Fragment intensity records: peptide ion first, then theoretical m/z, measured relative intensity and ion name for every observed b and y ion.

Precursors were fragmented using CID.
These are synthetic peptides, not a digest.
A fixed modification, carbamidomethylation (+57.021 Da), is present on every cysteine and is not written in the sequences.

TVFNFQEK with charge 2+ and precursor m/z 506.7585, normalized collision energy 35
201.12 27 b2
276.16 1 y2
348.19 3 b3
404.21 2 y3
406.70 14 y6(2+)
456.23 4 y7(2+)
462.23 2 b4
551.28 3 y4
665.33 9 y5
812.39 100 y6

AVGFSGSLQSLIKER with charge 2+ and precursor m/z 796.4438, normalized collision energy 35
304.16 6 y2
375.20 2 b4
432.26 28 y3
437.26 2 y7(2+)
462.23 3 b5
519.26 3 b6
537.32 3 y9(2+)
545.34 20 y4
565.83 8 y10(2+)
606.29 3 b7
609.35 25 y11(2+)
658.42 12 y5
682.88 29 y12(2+)
709.39 2 b14(2+)
711.39 100 y13(2+)
719.37 3 b8
745.46 39 y6
760.93 15 y14(2+)
847.43 6 b9
873.52 28 y7
934.46 3 b10
986.60 22 y8
1047.55 7 b11
1073.63 16 y9
1130.65 30 y10
1160.63 8 b12
1217.68 42 y11
1288.73 2 b13
1364.75 2 y12
1417.77 13 b14
1421.77 8 y13

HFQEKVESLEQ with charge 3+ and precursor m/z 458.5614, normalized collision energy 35
147.08 15 y1
276.12 4 y2
385.20 1 b6(2+)
449.72 11 b7(2+)
476.24 2 y4
493.24 3 b8(2+)
542.24 2 b4
549.78 26 b9(2+)
605.28 12 y5
614.30 100 b10(2+)
769.40 1 b6

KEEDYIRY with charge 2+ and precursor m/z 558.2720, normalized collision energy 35
258.14 6 b2
338.18 12 y2
387.19 4 b3
451.27 20 y3
467.74 49 b7(2+)
494.22 4 y7(2+)
502.21 39 b4
614.33 71 y4
665.28 4 b5
729.36 22 y5
778.36 6 b6
858.40 82 y6
987.44 100 y7

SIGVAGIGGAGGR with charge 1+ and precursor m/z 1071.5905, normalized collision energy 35
357.21 8 b4
360.20 14 y4
417.22 28 y5
428.25 7 b5
474.24 46 y6
485.27 13 b6
587.33 32 y7
598.36 12 b7
644.35 79 y8
655.38 31 b8
712.40 6 b9
715.38 68 y9
783.44 11 b10
814.45 42 y10
840.46 6 b11
871.47 100 y11
897.48 15 b12
984.56 32 y12

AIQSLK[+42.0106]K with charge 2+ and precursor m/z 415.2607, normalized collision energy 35
147.11 7 y1
185.13 30 b2
313.19 21 b3
317.22 8 y2
323.20 43 y5(2+)
379.74 4 y6(2+)
400.22 3 b4
430.30 5 y3
513.30 2 b5
517.33 50 y4
645.39 100 y5
683.41 12 b6

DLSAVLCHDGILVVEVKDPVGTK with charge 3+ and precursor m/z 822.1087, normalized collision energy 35
305.18 2 y3
387.19 2 b4
404.25 2 y4
422.25 2 y8(2+)
486.26 7 b5
486.77 3 y9(2+)
501.30 44 y5
534.74 2 b10(2+)
536.31 8 y10(2+)
585.84 5 y11(2+)
591.28 9 b11(2+)
599.34 4 b6
616.33 16 y6
642.38 7 y12(2+)
647.83 18 b12(2+)
697.36 10 b13(2+)
698.92 18 y13(2+)
727.43 10 y14(2+)
744.43 18 y7
746.90 14 b14(2+)
759.37 10 b7
784.95 23 y15(2+)
811.42 6 b15(2+)
843.49 15 y8
853.48 14 y16(2+)
860.95 3 b16(2+)
896.43 6 b8
925.00 23 b17(2+)
933.49 71 y17(2+)
972.54 23 y9
982.51 100 b18(2+)
990.04 71 y18(2+)
1011.46 9 b9
1031.04 8 b19(2+)
1039.57 16 y19(2+)
1068.48 8 b10
1071.60 26 y10
1075.09 15 y20(2+)
1080.57 7 b20(2+)
1109.08 5 b21(2+)
1118.60 23 y21(2+)
1159.61 9 b22(2+)
1170.67 8 y11
1181.56 14 b11
1283.76 4 y12
1294.65 10 b12
1393.71 9 b13
1492.78 4 b14
1621.83 3 b15
1720.89 3 b16

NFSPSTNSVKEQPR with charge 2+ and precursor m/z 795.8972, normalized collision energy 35
262.12 7 b2
272.17 6 y2
349.15 4 b3
400.23 10 y3
529.27 13 y4
573.30 4 y10(2+)
621.83 100 y11(2+)
634.28 1 b6
657.37 18 y5
665.34 72 y12(2+)
738.88 7 y13(2+)
756.44 6 y6
843.47 9 y7
934.43 2 b9
957.51 8 y8
1058.56 6 y9
1145.59 4 y10
1191.56 5 b11
1242.64 39 y11
1319.62 7 b12
1329.68 7 y12